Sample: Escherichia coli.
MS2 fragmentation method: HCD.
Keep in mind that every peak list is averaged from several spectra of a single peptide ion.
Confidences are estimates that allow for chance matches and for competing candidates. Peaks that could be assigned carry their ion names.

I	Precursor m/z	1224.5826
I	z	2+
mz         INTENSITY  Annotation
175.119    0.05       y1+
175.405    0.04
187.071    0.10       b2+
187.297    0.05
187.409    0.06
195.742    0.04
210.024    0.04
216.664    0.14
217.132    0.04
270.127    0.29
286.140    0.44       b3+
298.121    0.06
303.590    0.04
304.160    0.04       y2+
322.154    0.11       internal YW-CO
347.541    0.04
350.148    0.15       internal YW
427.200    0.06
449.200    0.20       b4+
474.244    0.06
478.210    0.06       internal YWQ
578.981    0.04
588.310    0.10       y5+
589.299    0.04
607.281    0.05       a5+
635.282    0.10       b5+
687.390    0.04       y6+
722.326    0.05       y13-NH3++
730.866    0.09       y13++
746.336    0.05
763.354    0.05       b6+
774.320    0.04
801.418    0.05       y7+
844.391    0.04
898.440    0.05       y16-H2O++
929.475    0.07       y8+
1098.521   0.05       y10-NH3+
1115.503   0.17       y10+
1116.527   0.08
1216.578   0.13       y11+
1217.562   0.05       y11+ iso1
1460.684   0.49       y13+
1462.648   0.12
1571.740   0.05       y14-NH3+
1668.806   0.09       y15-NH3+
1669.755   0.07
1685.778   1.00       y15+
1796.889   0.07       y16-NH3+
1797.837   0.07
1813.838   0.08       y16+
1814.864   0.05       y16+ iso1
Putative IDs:
  DAVYWQPQPFTGEQNVNAVER | confident
Modified residues: none; Formula: C109H158N30O35; Calculated mass: 2447.1506 Da; Explained intensity: 73%; Backbone bonds with an ion: 14 of 20; Residues the ladder does not order: D1-A2, P7-Q8, P9-F10, G12-E13, N17-V19